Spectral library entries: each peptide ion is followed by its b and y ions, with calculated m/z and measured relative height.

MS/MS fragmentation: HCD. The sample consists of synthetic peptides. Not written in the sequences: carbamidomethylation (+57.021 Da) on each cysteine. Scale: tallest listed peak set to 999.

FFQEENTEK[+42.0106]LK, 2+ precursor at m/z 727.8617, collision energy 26
147.113 = 140 y1+
260.197 = 120 y2+
295.144 = 350 b2+
423.203 = 240 b3+
430.302 = 140 y3+
552.245 = 130 b4+
559.345 = 140 y4+
580.793 = 330 y9++
654.328 = 220 y10++
660.393 = 190 y5+
681.288 = 40 b5+
774.436 = 390 y6+
795.331 = 20 b6+
896.378 = 20 b7+
903.478 = 509 y7+
1032.521 = 999 y8+
1160.579 = 689 y9+
1195.527 = 20 b9+
1307.648 = 50 y10+
1308.611 = 30 b10+

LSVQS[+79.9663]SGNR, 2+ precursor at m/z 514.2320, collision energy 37
175.119 = 999 y1+
201.123 = 959 b2+
346.183 = 330 y3+
364.640 = 270 y6++
433.215 = 579 y4+
600.214 = 280 y5+
914.373 = 200 y8+

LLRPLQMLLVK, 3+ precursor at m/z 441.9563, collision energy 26
147.113 = 110 y1+
192.142 = 10 b3++
227.175 = 90 b2+
246.181 = 110 y2+
297.210 = 40 b5++
302.199 = 20 y5++
359.265 = 120 y3+
361.240 = 200 b6++
383.277 = 50 b3+
426.760 = 60 b7++
471.296 = 20 y8++
472.349 = 180 y4+
480.329 = 10 b4+
483.302 = 50 b8++
539.844 = 10 b9++
549.347 = 679 y9++
593.413 = 240 b5+
603.390 = 360 y5+
605.889 = 999 y10++
721.472 = 170 b6+
731.448 = 60 y6+
852.512 = 100 b7+
941.585 = 20 y8+
965.596 = 50 b8+
1078.681 = 10 b9+